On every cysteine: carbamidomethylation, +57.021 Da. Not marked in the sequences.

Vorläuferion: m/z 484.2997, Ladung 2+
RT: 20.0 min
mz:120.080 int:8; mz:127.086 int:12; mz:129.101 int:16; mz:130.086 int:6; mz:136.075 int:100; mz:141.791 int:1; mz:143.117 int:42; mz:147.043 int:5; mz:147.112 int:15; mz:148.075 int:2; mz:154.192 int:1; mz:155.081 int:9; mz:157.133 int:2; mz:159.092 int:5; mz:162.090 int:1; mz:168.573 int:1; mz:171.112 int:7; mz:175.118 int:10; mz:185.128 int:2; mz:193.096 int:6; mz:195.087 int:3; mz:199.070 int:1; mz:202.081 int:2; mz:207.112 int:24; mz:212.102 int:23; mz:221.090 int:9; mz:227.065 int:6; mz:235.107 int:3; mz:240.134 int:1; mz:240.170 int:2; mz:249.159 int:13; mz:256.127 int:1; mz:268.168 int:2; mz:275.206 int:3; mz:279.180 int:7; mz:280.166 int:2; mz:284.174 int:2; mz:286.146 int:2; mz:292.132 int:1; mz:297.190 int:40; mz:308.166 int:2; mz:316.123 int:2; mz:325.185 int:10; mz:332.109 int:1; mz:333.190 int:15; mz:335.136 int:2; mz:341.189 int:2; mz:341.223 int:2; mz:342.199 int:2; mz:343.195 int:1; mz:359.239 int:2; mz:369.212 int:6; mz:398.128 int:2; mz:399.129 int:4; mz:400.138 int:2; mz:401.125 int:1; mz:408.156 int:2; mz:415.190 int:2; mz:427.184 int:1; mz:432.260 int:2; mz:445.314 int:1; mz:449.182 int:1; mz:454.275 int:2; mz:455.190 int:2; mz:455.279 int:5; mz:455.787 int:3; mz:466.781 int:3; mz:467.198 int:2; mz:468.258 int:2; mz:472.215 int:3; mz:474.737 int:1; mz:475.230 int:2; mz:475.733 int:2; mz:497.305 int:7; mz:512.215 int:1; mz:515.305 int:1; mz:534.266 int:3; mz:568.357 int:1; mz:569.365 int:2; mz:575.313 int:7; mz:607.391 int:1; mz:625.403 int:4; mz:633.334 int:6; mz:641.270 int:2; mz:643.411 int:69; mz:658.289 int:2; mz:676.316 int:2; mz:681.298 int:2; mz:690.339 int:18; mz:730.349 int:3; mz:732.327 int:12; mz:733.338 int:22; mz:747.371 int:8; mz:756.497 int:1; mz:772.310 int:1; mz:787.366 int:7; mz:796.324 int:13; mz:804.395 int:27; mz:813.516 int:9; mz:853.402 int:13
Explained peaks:
147.11,y1 +K
275.21,y2 +K
445.31,y4 +GL
643.41,y6 +PT
756.50,y7 +I
813.52,y8 +G
455.79,y9++ +P
155.08,b2 +GP
212.10,b3 +G
325.19,b4 +I
129.10,y1-H2O
130.09,y1-NH3
625.40,y6-H2O
127.09,a2
297.19,a4
256.13,int. PTG
369.21,int. GIPT
497.31,int. PTGLK
Candidates:
1. GPGIPTGLKK | very strong
Elemental formula: C44H78N12O12; Share of listed intensity explained: 32%; Bond coverage: 7 of 9; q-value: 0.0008; Protein: Transcription factor unc-37 (unc-37, O02482); Position in protein: 306-315; Neutral mass: 966.585 Da

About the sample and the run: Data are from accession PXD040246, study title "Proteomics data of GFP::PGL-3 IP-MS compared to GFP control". Sample species: Caenorhabditis elegans. Recorded for this sample: material: embryos; treatment: heat stress (26 °C); extract: GFP-Trap immunoprecipitation. The protease used was trypsin. Acquisition: HCD on Orbitrap Exploris 480.